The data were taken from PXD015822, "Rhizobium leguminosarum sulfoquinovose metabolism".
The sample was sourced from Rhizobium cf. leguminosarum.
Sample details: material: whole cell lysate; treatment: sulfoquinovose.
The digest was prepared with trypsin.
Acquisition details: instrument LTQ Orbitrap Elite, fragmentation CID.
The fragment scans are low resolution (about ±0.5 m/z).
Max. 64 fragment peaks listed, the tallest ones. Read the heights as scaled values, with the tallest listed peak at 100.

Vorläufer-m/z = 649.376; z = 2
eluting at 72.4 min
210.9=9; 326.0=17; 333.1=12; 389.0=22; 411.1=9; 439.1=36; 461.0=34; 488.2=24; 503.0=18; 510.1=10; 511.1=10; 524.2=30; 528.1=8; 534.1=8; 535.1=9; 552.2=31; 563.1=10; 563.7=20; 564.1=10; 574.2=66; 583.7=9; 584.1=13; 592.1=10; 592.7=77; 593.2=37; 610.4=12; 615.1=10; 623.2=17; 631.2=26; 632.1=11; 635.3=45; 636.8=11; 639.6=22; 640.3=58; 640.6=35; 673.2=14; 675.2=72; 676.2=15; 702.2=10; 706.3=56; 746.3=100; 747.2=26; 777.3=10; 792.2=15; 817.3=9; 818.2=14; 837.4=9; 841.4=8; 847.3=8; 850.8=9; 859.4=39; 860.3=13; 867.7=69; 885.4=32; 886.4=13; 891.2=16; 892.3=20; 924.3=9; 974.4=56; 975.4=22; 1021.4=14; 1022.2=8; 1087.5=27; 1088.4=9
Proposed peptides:
  LPIDIATLQTGR [99%]
Mods: none
Molecular formula: C57H100N16O18
Calculated mass: 1296.7402 Da
Explained intensity: 56%
Bonds covered: 9 of 11
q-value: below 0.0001
Observed mass: 1296.737 Da
Order not shown by the fragments: T10-R12
Fragment ions: 210.9 (b2), 333.1 (y3), 411.1 (a4), 439.1 (b4), 461.0 (y4), 524.2 (a5), 534.1 (b5-H2O), 552.2 (b5), 574.2 (y5), 592.7 (y11^2), 623.2 (b6), 640.3 (parent-H2O^2), 675.2 (y6), 676.2 (y6 13C), 706.3 (b7-H2O), 746.3 (y7), 747.2 (y7 13C), 837.4 (b8), 841.4 (y8-H2O), 859.4 (y8), 860.3 (y8 13C), 974.4 (y9), 975.4 (y9 13C), 1087.5 (y10), 1088.4 (y10 13C)